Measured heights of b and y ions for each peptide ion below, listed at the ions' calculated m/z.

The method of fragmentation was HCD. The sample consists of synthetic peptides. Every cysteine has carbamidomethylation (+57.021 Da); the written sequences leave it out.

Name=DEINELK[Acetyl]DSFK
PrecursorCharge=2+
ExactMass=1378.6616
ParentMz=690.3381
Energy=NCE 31
1135.599: 0.22 <y9>
1022.515: 1.00 <y8>
908.472: 0.37 <y7>
779.430: 0.47 <y6>
714.330: 0.01 <b6>
666.346: 0.46 <y5>
601.246: 0.10 <b5>
568.303: 0.03 <y9++>
511.761: 0.02 <y8++>
496.240: 0.25 <y4>
472.204: 0.05 <b4>
381.213: 0.16 <y3>
358.161: 0.10 <b3>
294.181: 0.05 <y2>
245.077: 0.94 <b2>
147.113: 0.06 <y1>

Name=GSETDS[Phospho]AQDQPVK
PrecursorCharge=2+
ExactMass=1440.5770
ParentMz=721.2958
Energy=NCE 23
1295.479: 0.16 <b12>
1168.488: 0.27 <y10>
1099.358: 0.27 <b10>
1067.441: 0.29 <y9>
971.299: 0.12 <b9>
952.414: 0.27 <y8>
785.415: 0.15 <y7>
714.378: 0.29 <y6>
649.269: 0.23 <y11++>
586.320: 0.29 <y5>
584.748: 0.30 <y10++>
490.178: 0.10 <b5>
471.293: 0.24 <y4>
375.151: 0.15 <b4>
343.234: 1.00 <y3>
274.103: 0.09 <b3>
147.113: 0.33 <y1>
145.061: 0.06 <b2>

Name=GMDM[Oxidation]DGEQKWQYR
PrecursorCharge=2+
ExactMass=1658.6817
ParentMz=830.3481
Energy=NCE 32
1209.565: 0.51 <y9>
1094.538: 0.75 <y8>
908.474: 0.35 <y6>
780.415: 0.49 <y5>
736.317: 0.17 <y11++>
678.804: 0.27 <y10++>
652.320: 1.00 <y4>
605.286: 0.19 <y9++>
547.773: 0.29 <y8++>
466.241: 0.48 <y3>
338.182: 0.21 <y2>
304.096: 0.31 <b3>
189.069: 0.16 <b2>
175.119: 0.45 <y1>

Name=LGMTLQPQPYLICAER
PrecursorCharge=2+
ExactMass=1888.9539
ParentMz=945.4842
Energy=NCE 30
1487.767: 0.02 <y12>
1374.683: 0.12 <y11>
1246.625: 1.00 <y10>
1149.572: 0.02 <y9>
1021.514: 0.27 <y8>
761.397: 0.02 <y6>
648.313: 0.05 <y5>
644.344: 0.02 <b6>
535.229: 0.09 <y4>
516.285: 0.04 <b5>
403.201: 0.07 <b4>
375.199: 0.02 <y3>
304.162: 0.01 <y2>
302.153: 0.02 <b3>
175.119: 0.06 <y1>
171.113: 0.01 <b2>

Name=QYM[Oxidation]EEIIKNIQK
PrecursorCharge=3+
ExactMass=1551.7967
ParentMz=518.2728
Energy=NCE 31
1114.647: 0.03 <y9>
985.604: 0.09 <y8>
856.561: 0.18 <y7>
810.334: 0.06 <b6>
743.477: 0.55 <y6>
712.876: 0.21 <y11++>
703.853: 0.09 <b11++>
639.824: 0.09 <b10++>
631.345: 1.00 <y10++>
630.393: 0.88 <y5>
557.827: 0.97 <y9++>
502.298: 0.61 <y4>
493.306: 0.36 <y8++>
428.784: 0.33 <y7++>
388.255: 0.09 <y3>
372.242: 0.33 <y6++>
315.700: 0.27 <y5++>
292.129: 0.06 <b2>
275.171: 0.21 <y2>
147.113: 0.82 <y1>

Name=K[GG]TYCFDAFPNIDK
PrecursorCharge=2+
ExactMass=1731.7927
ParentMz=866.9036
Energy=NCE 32
1490.662: 0.08 <y12>
1389.614: 0.21 <y11>
1358.583: 0.02 <b10>
1244.541: 0.01 <b9>
1226.551: 0.18 <y10>
1147.488: 0.13 <b8>
1066.520: 0.15 <y9>
1000.419: 0.07 <b7>
929.382: 0.02 <b6>
919.452: 0.13 <y8>
814.355: 0.03 <b5>
804.425: 0.14 <y7>
733.388: 0.19 <y6>
667.287: 0.04 <b4>
586.320: 1.00 <y5>
507.256: 0.11 <b3>
489.267: 0.11 <y4>
375.224: 0.10 <y3>
344.193: 0.12 <b2>
262.140: 0.17 <y2>
147.113: 0.08 <y1>

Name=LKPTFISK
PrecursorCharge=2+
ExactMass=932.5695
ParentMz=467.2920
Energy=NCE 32
820.493: 0.02 <y7>
692.398: 1.00 <y6>
595.345: 0.08 <y5>
494.297: 0.10 <y4>
410.750: 0.05 <y7++>
347.229: 0.07 <y3>
346.703: 0.12 <y6++>
242.186: 0.11 <b2>
234.145: 0.09 <y2>
147.113: 0.04 <y1>

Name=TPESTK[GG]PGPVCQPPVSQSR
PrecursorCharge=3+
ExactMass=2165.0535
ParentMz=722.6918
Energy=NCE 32
1408.700: 0.04 <y13>
1396.653: 0.01 <b12>
1268.594: 0.01 <b11>
1254.626: 0.01 <y11>
1157.573: 0.03 <y10>
1108.563: 0.05 <b10>
1058.505: 0.22 <y9>
912.442: 0.05 <b8>
898.474: 0.12 <y8>
855.421: 0.02 <b7>
825.923: 0.02 <y14++>
770.416: 1.00 <y7>
758.368: 0.10 <b6>
704.854: 0.13 <y13++>
698.830: 0.01 <b12++>
673.363: 0.34 <y6>
656.327: 0.03 <y12++>
634.801: 0.02 <b11++>
627.817: 0.01 <y11++>
576.310: 0.03 <y5>
554.785: 0.04 <b10++>
516.230: 0.03 <b5>
505.251: 0.02 <b9++>
477.242: 0.07 <y4>
456.725: 0.01 <b8++>
415.182: 0.04 <b4>
390.210: 0.02 <y3>
385.711: 0.30 <y7++>
337.185: 0.07 <y6++>
328.150: 0.04 <b3>
262.151: 0.01 <y2>
199.108: 0.08 <b2>
175.119: 0.03 <y1>

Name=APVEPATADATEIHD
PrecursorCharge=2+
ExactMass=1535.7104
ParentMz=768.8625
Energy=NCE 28
1368.628: 0.07 <y13>
1269.559: 0.14 <y12>
1266.621: 0.11 <b13>
1153.537: 0.05 <b12>
1140.517: 1.00 <y11>
1043.464: 0.06 <y10>
972.427: 0.11 <y9>
923.447: 0.03 <b10>
871.379: 0.09 <y8>
852.410: 0.06 <b9>
800.342: 0.09 <y7>
733.344: 0.20 <y14++>
702.344: 0.09 <b14++>
685.315: 0.09 <y6>
666.346: 0.03 <b7>
635.283: 0.06 <y12++>
614.278: 0.04 <y5>
570.762: 0.31 <y11++>
565.298: 0.05 <b6>
513.230: 0.03 <y4>
494.261: 0.03 <b5>
397.208: 0.71 <b4>
384.188: 0.08 <y3>
271.104: 0.33 <y2>
268.166: 0.25 <b3>
169.097: 0.24 <b2>

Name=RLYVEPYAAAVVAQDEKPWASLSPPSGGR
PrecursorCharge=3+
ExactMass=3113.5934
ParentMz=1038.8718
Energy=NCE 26
1332.731: 0.20 <b12>
1233.663: 0.20 <b11>
1211.617: 1.00 <y12>
1134.594: 0.20 <b10>
928.485: 0.10 <y10>
857.448: 0.20 <y9>
734.881: 0.20 <y14++>
670.359: 0.20 <y13++>
661.367: 0.20 <b5>
657.331: 0.20 <y7>
617.335: 0.20 <b11++>
570.299: 0.40 <y6>
567.801: 0.30 <b10++>
532.282: 0.20 <b9++>